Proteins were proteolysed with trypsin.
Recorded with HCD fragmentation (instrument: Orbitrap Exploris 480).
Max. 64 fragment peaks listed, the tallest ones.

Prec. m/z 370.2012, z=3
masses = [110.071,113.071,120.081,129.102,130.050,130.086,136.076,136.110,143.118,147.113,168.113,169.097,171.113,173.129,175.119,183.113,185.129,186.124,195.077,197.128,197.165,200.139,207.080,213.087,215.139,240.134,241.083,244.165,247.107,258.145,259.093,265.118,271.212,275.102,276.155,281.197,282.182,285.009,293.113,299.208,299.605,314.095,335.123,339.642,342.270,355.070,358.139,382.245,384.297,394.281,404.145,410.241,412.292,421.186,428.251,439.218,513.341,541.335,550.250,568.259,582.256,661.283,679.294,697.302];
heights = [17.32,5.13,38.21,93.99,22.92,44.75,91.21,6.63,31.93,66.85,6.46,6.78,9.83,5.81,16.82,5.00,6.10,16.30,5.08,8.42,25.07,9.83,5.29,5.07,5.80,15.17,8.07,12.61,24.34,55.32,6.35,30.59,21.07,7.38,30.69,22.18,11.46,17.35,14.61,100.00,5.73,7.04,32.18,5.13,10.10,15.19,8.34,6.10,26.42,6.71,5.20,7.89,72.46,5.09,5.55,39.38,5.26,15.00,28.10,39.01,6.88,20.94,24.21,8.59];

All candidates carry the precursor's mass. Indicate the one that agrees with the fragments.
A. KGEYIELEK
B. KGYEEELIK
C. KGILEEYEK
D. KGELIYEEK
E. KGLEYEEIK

C - KGILEEYEK. The b and y ion matches total 3 for A, 2 for B, 9 for C, 6 for D and 4 for E.

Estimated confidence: secure
Fragment ions:
* 299.21 = b3
* 129.10 = y1-H2O
* 136.08 = immonium Y
* 412.29 = b4
* 147.11 = y1
* 258.15 = y2-H2O
* 130.09 = y1-NH3
* 439.22 = y3
* 568.26 = y4
* 143.12 = int. GI-CO
* 276.16 = y2
* 265.12 = int. EY-CO
* 550.25 = y4-H2O
* 384.30 = a4
* 679.29 = y5-H2O
* 281.20 = b3-H2O
* 271.21 = a3
* 186.12 = b2
* 541.34 = b5
* 293.11 = int. EY
* 282.18 = b3-NH3
* 171.11 = int. GI
* 697.30 = y5
* 241.08 = int. EE-H2O
* 275.10 = int. EY-H2O
* 169.10 = b2-NH3
* 394.28 = b4-H2O
* 168.11 = b2-H2O
* 259.09 = int. EE
* 513.34 = a5